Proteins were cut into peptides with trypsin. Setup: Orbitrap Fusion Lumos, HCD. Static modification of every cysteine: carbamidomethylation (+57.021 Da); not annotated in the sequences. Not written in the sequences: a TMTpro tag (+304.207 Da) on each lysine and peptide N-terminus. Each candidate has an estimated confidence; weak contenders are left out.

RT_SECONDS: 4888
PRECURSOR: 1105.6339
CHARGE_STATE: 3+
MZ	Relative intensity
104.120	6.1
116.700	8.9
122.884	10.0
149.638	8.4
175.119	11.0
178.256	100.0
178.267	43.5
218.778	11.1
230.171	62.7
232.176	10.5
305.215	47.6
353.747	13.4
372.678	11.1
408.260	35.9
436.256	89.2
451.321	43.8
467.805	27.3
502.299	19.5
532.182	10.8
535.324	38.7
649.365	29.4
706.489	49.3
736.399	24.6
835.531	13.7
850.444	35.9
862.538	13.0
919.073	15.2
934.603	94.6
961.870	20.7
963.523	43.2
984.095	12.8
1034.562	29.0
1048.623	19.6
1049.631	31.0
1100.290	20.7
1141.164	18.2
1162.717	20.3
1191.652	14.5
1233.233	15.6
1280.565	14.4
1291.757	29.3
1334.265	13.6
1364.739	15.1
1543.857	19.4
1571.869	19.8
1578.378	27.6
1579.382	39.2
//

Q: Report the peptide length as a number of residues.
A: 21 amino acid residues.

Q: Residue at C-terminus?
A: K, that is, lysine.

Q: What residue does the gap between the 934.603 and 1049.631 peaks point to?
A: The residue matching the gap of 115.028 is aspartate (D), residue mass 115.027.

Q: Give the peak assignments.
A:
y1 +K	451.321
y3 +VR	706.489
y3^2+	353.747
y4 +E	835.531
y5 +V	934.603
y5^2+	467.805
y6 +D	1049.631
y7 +I	1162.717
y8 +E	1291.757
y9^2+ +K	862.538
y10^2+ +L	919.073
y14^2+	1141.164
y16^2+ +LA	1233.233
b1 +M	436.256
b2 +V	535.324
b3 +N	649.365
b4 +S	736.399
b5 +N	850.444
b6 +L	963.523
b7 +A	1034.562
a1	408.260
intact tag	305.215

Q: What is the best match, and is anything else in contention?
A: MVNSNLASVEELKEIDVEVRK, confident

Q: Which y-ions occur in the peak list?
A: y1, y3, y4, y5, y6, y7, y8, y9, y10, y14 and y16.